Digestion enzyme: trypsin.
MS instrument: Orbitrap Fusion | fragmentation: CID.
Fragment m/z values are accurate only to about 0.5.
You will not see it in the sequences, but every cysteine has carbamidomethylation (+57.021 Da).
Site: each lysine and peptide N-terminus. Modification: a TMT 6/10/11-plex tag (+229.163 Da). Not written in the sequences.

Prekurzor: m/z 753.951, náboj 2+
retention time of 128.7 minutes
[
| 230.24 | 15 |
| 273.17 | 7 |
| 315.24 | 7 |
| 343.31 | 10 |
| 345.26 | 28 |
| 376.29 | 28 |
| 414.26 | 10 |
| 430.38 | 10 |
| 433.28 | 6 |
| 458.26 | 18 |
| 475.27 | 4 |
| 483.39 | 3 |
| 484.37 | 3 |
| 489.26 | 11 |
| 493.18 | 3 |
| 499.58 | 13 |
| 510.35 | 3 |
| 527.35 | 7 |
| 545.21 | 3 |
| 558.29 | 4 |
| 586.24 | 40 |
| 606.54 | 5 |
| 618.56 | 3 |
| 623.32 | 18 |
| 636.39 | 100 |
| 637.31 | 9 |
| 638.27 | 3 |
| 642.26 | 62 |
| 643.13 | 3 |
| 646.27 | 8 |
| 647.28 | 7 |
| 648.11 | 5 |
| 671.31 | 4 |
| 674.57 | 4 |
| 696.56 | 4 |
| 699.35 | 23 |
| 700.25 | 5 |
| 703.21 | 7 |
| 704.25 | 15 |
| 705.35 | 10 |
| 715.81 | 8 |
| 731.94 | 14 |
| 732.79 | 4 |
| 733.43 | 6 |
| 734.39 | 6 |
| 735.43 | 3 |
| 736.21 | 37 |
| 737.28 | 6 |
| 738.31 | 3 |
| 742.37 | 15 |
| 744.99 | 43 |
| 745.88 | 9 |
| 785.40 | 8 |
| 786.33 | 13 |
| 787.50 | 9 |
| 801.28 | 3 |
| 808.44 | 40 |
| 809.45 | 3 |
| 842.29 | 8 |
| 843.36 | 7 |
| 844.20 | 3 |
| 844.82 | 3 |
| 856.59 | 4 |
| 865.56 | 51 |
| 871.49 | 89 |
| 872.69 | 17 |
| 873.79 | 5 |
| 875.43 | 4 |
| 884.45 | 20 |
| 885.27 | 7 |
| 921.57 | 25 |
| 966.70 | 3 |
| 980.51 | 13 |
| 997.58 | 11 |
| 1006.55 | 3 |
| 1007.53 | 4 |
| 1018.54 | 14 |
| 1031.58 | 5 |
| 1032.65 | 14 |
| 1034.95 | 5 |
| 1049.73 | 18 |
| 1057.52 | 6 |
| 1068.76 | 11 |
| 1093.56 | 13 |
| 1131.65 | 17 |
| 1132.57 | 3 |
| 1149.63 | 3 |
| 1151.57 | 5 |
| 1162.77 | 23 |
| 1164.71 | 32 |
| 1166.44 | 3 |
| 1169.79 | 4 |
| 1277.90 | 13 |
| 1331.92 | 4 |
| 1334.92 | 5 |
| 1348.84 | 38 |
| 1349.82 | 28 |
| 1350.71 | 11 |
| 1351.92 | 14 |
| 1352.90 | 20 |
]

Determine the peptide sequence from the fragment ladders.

The precursor at m/z 753.951 with charge 2+ has a neutral mass of 1505.887 Da.

Take water plus a proton (19.018) as the start and read the y series from the C-terminus:
y1 376.29: +357.27 = K(+229.16)
y2 489.26: +112.97 = L/I
y3 636.39: +147.13 = F
y5 808.44: +172.05 = a mass that would fit A + T, or D + G
y6 921.57: +113.13 = L/I
y7 1049.73: +128.16 = Q
y8 1162.77: +113.04 = L/I
Step from the last y ion to MH+: 344.12 = D with the terminal +229.16

b ladder, starting at 1.007 for a proton, read from the N-terminus:
b1 345.26: +344.25 = D with the terminal +229.16
b2 458.26: +113.00 = L/I
b3 586.24: +127.98 = Q
b4 699.35: +113.11 = L/I
b6 871.49: +172.14 = a mass that would fit A + T, or D + G
b7 1018.54: +147.05 = F
b8 1131.65: +113.11 = L/I
From the last b ion to the whole peptide (MH+, less water): 357.23 = K(+229.16)

Putting the steps together: DLQL[gap 172.14]FLK. This is not a full sequence. Leu and Ile weigh the same, so both are written L.

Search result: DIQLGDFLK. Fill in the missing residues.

GD weighs 172.048, for the gap of 172.14.
Calculated mass 1505.886 Da; observed 1505.887 Da.

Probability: 0.99
Peak annotations: 376.29: y1, 489.26: y2, 636.39: y3, 808.44: y5, 921.57: y6, 1049.73: y7, 1162.77: y8, 345.26: b1, 458.26: b2, 586.24: b3, 699.35: b4, 871.49: b6, 1018.54: b7, 1131.65: b8, 733.43: y4-H2O, 734.39: y4-NH3, 1031.58: y7-H2O, 1032.65: y7-NH3, 430.38: a2, 558.29: a3, 744.99: p-H2O 2+, 637.31: y3 iso1, 700.25: b4 iso1, 735.43: y4-NH3 iso1, 809.45: y5 iso1, 1132.57: b8 iso1